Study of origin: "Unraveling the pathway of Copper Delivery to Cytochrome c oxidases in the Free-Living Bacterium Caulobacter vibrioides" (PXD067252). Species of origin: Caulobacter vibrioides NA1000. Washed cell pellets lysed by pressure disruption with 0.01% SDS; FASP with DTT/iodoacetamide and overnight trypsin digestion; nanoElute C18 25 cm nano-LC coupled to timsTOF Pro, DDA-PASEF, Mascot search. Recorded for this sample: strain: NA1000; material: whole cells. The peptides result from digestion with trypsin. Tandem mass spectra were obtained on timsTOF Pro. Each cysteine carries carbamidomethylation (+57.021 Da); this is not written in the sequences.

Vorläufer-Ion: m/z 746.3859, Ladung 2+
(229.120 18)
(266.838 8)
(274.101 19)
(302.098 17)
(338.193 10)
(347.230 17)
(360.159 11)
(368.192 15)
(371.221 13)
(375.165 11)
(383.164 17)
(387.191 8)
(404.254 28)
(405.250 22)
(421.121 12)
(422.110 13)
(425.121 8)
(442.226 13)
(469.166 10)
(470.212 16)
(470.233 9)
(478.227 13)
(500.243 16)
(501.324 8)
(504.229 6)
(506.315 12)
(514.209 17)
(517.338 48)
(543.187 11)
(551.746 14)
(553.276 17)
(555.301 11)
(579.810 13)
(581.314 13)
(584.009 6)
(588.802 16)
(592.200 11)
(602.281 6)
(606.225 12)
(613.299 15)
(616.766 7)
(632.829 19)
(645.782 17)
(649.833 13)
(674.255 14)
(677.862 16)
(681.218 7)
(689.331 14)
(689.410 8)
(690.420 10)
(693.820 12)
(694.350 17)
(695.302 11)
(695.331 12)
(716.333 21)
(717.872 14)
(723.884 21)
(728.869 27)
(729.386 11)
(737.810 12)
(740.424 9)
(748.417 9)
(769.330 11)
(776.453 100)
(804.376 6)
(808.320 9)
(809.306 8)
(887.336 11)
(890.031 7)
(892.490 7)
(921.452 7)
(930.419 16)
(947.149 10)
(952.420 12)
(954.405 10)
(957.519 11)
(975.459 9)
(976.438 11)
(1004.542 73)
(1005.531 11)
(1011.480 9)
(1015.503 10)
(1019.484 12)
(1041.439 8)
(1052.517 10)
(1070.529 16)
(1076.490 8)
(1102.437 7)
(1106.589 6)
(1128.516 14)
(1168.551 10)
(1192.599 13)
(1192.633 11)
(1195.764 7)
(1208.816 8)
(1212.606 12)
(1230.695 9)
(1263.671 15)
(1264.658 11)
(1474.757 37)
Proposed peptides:
  LDASTNNSTAIGLSK - very high
Elemental formula: C61H106N18O25 | Calculated mass: 1490.7577 Da | Matched intensity: 28% | Backbone bonds with an ion: 10 of 14 | From protein: Phosphonates-binding protein (CCNA_00367, A0A0H3C4D8) | Precursor neutral mass: 1490.757 Da | Order taken from the database: L1-D2, T9-A10, L13-K15
Peak assignments: 347.230 is y3+; 404.254 is y4+; 517.338 is y5+; 689.410 is y7+; 776.453 is y8+; 1004.542 is y10+; 1192.633 is y12+; 1263.671 is y13+; 229.120 is b2+; 387.191 is b4+; 602.281 is b6+; 716.333 is b7+; 975.459 is b10+; 470.233 is b5-H2O+; 1070.529 is b11-H2O+; 1128.516 is b12-NH3+